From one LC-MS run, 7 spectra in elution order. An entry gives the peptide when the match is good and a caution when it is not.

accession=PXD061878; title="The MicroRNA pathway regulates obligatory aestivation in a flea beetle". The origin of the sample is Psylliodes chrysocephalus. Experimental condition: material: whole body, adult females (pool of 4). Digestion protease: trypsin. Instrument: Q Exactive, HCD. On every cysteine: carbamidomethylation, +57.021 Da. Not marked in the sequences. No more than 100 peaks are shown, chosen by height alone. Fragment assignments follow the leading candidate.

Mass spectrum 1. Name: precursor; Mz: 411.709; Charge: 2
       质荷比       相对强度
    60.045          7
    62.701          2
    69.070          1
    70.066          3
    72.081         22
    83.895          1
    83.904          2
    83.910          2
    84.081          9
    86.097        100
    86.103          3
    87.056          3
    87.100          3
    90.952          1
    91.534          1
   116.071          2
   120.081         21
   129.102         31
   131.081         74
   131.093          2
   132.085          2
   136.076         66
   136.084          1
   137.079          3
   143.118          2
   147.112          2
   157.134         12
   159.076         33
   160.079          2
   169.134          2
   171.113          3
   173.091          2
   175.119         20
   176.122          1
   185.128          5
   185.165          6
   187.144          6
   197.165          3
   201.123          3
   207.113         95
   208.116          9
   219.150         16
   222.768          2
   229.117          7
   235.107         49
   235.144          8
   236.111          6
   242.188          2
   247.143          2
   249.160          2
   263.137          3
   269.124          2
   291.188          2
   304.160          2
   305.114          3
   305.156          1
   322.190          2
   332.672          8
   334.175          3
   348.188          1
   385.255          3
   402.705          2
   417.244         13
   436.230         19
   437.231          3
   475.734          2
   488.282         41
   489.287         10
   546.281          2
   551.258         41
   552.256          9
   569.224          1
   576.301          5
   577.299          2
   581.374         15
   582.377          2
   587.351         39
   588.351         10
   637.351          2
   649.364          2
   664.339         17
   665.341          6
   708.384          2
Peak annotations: 86.097 = imm. L/I, 131.081 = a2, 551.258 = y4, 159.076 = b2, 120.081 = imm. F, 175.119 = y1, 436.230 = y3, 664.339 = y5, 552.256 = y4+i, 332.672 = y5^2, 60.045 = a1, 665.341 = y5+i, 87.056 = imm. N, 87.100 = imm. L/I+i, 437.231 = y3+i, 160.079 = b2+i, 132.085 = a2+i, 402.705 = precursor-H2O^2, 322.190 = y2, 305.156 = y2-NH3, 176.122 = y1+i
Match: SAIDNFR, 0.70

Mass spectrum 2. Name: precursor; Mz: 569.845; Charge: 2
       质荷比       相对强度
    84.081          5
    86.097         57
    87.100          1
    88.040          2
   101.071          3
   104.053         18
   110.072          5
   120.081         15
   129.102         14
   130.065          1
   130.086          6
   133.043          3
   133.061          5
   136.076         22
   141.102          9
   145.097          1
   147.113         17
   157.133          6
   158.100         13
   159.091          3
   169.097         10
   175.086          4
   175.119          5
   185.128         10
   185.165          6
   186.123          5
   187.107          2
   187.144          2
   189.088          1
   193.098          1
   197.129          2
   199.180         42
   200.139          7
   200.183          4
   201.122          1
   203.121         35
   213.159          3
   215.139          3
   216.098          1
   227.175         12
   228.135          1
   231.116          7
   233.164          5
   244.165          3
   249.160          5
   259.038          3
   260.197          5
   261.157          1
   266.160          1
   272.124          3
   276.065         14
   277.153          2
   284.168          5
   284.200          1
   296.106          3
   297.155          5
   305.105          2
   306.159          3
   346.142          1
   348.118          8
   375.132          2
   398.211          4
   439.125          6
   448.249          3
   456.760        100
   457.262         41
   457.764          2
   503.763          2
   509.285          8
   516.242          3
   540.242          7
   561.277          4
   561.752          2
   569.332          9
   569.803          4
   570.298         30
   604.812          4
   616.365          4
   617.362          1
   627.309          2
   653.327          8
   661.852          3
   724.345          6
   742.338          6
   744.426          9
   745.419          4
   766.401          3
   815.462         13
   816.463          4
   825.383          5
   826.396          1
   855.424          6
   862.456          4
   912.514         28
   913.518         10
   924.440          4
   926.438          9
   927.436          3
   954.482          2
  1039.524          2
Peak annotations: 456.760 = y8^2, 86.097 = imm. L/I, 199.180 = a2, 457.262 = y8^2+i, 912.514 = y8, 147.113 = y1, 129.102 = y1-H2O, 815.462 = y7, 227.175 = b2, 169.097 = int. PA, 913.518 = y8+i, 141.102 = int. PA-CO, 744.426 = y6, 653.327 = int. PAQNEI, 540.242 = int. PAQNE, 130.086 = y1-NH3, 297.155 = int. PAQ, 84.081 = imm. K-NH3, 260.197 = y2, 816.463 = y7+i, 616.365 = y5, 200.183 = a2+i, 101.071 = imm. Q, 766.401 = b7, 448.249 = y8-NH3^2, 457.764 = y8^2+2i, 87.100 = imm. L/I+i
Match: LIPAQNEILK, 0.95

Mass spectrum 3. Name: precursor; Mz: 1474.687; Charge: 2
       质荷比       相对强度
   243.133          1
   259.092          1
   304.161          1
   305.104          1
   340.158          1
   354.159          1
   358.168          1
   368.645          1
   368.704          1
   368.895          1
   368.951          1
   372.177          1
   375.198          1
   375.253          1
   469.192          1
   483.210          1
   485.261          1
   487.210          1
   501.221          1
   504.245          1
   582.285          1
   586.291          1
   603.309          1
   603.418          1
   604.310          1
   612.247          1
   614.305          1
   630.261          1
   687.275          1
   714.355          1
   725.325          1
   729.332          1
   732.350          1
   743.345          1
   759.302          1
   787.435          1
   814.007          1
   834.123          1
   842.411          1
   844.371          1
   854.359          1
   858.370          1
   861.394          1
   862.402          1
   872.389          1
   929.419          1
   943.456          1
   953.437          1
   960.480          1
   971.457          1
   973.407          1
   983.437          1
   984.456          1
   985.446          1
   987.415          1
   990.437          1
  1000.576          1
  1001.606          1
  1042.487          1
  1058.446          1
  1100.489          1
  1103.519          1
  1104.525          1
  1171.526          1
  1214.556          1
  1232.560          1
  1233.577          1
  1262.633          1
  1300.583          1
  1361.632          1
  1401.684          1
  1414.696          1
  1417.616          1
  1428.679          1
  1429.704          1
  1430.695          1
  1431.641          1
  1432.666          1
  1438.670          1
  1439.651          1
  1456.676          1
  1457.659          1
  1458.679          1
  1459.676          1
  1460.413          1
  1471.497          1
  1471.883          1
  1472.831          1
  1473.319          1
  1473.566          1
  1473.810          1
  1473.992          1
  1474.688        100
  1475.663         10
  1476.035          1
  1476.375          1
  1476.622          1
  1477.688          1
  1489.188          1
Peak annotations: -
Match: not identified

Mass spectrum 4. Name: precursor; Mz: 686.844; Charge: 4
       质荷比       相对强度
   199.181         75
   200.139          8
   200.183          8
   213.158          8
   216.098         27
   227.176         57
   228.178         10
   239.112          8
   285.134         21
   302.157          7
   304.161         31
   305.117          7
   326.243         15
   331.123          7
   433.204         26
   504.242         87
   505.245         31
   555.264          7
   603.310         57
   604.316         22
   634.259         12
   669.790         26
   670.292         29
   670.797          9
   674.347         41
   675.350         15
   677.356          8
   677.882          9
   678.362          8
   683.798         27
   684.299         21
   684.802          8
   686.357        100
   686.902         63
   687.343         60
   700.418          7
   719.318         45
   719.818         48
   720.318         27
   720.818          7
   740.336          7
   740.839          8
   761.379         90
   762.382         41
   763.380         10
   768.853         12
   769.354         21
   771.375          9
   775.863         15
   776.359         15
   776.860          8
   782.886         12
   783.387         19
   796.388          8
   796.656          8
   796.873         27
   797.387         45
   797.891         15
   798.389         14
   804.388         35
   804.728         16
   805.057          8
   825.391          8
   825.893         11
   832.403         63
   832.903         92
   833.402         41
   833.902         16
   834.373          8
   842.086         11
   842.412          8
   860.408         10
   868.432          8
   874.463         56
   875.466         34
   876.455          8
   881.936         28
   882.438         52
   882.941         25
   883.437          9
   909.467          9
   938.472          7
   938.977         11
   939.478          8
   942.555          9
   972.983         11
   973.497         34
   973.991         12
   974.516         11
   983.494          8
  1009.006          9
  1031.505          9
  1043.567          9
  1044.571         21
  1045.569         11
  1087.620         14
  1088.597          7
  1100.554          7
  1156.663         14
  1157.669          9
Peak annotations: -
Match: no peptide assigned

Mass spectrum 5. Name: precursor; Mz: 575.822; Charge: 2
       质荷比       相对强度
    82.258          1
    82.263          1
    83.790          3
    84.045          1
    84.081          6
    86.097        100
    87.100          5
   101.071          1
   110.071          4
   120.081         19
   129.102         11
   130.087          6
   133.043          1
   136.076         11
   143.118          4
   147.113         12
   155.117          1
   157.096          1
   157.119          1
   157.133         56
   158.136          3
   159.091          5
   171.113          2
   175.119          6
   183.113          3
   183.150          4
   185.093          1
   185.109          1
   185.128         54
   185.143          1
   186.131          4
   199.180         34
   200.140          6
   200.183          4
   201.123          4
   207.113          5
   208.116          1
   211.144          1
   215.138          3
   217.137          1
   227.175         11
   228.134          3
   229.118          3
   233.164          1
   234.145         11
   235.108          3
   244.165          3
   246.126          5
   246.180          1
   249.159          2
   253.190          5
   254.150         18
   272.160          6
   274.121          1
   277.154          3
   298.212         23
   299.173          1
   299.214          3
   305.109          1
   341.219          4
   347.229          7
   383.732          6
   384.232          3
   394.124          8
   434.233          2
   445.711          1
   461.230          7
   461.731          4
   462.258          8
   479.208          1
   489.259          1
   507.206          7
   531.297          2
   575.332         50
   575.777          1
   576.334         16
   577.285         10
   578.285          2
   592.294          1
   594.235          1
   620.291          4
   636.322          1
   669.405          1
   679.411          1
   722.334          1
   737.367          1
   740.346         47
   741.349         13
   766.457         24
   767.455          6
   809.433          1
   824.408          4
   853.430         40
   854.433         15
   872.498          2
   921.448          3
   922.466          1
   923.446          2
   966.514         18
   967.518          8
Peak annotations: -
Match: unassigned

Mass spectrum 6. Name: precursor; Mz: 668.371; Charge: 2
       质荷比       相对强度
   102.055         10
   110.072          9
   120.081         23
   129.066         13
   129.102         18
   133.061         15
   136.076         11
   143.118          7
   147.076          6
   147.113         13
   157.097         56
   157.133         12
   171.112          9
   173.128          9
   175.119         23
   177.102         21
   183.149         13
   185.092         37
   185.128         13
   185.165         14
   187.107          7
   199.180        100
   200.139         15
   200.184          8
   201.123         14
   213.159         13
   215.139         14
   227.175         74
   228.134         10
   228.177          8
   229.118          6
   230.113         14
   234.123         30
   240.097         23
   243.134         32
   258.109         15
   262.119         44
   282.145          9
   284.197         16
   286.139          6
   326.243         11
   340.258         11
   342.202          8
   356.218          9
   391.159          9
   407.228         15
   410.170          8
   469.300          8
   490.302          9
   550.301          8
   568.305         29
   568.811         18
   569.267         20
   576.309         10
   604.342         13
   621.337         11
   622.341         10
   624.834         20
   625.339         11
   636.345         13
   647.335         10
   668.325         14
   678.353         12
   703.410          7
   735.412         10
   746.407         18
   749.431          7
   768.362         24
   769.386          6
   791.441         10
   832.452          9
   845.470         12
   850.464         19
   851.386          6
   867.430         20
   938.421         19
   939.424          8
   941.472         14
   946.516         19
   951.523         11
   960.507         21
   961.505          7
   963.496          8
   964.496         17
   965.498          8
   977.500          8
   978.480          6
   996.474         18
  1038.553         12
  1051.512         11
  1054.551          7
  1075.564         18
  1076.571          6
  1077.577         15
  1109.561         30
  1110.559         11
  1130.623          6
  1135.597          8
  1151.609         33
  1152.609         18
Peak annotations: 568.305 = y10^2, 120.081 = imm. F, 175.119 = y1, 850.464 = y7, 568.811 = y10^2+i, 201.123 = b2, 636.345 = y5, 1038.553 = y9, 951.523 = y8, 173.128 = a2, 832.452 = y7-H2O, 1135.597 = y10, 749.431 = y6
Match: LSPSTTLNSFLR, 0.90
Looks chimeric with: SPPIGDLQAFYK/2 at m/z 668.35, with 147.113 = y1, 185.092 = b2, 282.145 = b3, 941.472 = y8, 1054.551 = y9, 1151.609 = y10

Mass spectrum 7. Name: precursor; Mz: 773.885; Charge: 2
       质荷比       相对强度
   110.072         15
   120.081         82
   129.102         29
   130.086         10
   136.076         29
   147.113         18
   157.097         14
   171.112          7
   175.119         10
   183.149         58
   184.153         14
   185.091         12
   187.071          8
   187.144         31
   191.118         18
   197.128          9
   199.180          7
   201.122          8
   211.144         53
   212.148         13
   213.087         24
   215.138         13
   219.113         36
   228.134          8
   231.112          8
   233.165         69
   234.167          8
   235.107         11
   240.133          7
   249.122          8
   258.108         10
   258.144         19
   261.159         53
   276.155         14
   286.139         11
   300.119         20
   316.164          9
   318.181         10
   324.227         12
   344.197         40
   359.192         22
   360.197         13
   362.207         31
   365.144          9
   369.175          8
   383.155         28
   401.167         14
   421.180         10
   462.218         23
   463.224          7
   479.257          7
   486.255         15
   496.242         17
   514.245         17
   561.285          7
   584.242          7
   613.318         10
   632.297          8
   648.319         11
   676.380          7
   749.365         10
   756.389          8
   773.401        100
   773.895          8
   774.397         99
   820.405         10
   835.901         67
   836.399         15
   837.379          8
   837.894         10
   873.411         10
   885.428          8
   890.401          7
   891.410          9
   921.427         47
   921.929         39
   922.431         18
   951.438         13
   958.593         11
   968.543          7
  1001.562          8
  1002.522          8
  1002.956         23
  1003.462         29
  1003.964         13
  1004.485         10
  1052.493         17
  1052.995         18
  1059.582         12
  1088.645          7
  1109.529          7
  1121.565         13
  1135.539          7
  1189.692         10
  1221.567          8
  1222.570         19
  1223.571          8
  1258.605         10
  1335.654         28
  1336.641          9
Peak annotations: -
Match: none found